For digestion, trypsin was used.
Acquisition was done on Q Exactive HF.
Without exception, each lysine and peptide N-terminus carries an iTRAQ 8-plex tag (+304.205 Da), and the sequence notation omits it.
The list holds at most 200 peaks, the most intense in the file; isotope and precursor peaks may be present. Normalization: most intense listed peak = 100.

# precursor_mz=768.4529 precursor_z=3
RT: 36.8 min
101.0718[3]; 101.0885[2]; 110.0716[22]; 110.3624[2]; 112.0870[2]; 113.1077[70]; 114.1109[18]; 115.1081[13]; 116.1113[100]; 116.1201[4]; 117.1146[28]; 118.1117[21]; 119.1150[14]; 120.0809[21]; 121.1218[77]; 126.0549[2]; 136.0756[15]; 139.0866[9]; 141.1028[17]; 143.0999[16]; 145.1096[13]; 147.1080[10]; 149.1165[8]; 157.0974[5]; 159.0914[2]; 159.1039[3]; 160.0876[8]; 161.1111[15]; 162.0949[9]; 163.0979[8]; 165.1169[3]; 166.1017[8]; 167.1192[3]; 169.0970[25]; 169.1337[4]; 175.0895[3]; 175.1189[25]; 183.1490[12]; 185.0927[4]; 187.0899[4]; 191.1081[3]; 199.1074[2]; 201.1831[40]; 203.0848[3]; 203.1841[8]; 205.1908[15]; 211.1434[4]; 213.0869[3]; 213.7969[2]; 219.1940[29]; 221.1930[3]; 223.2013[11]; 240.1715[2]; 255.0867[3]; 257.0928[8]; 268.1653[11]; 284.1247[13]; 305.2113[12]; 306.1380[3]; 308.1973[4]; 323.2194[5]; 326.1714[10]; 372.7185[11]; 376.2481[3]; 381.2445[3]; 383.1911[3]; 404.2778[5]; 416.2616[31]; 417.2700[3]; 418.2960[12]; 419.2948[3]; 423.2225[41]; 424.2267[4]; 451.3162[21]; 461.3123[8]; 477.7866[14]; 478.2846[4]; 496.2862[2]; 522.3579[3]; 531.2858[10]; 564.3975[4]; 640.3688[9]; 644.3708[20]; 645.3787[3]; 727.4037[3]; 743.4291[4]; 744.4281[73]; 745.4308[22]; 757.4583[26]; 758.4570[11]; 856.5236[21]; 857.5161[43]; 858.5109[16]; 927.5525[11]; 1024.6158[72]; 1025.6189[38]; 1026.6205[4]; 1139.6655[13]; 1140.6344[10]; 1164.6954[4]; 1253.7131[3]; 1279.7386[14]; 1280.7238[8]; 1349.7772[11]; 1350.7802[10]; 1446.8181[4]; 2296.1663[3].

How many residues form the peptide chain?
18 residues.

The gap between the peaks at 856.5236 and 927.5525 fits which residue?
The two peaks differ by 71.0289; this matches alanine (A), residue mass 71.0371.

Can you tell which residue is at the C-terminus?
Arginine (R)

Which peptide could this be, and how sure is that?
RPADIPPIDPAVLLDLQR
ID confidence: confident
Other possibilities: none

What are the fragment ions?
reporter ion at 116.1113 | reporter ion at 121.1218 | b4 at 744.4281 | y9 at 1024.6158 | reporter ion at 113.1077 | b5 at 857.5161 | DIPP internal at 423.2225 | y9 iso1 at 1025.6189 | y3 at 416.2616 | reporter ion at 117.1146 | y6 at 757.4583 | PA internal at 169.0970 | y1 at 175.1189 | b4 iso1 at 745.4308 | reporter ion at 118.1117 | y7 at 856.5236 | y5 at 644.3708 | reporter ion at 114.1109 | PA-CO internal at 141.1028 | b6++ at 477.7866 | b9 at 1279.7386 | reporter ion at 119.1150 | reporter ion at 115.1081 | PAD internal at 284.1247 | cleaved tag at 305.2113 | IP-CO internal at 183.1490 | y12 at 1349.7772 | y6 iso1 at 758.4570 | y8 at 927.5525 | PAV internal at 268.1653 | b4++ at 372.7185 | DIP internal at 326.1714 | y12 iso1 at 1350.7802 | y4 at 531.2858 | b9++ at 640.3688 | b1 at 461.3123 | IPP internal at 308.1973 | DIPP internal iso1 at 424.2267 | y9 iso2 at 1026.6205 | IP internal at 211.1434 | b8 at 1164.6954 | reporter ion at 116.1201 | b6++ iso1 at 478.2846 | DP-CO internal at 185.0927 | y13 at 1446.8181 | DP internal at 213.0869 | DPAV internal at 383.1911 | y5 iso1 at 645.3787 | immonium Q at 101.0718 | b4-NH3 at 727.4037 | immonium R-NH3 at 112.0870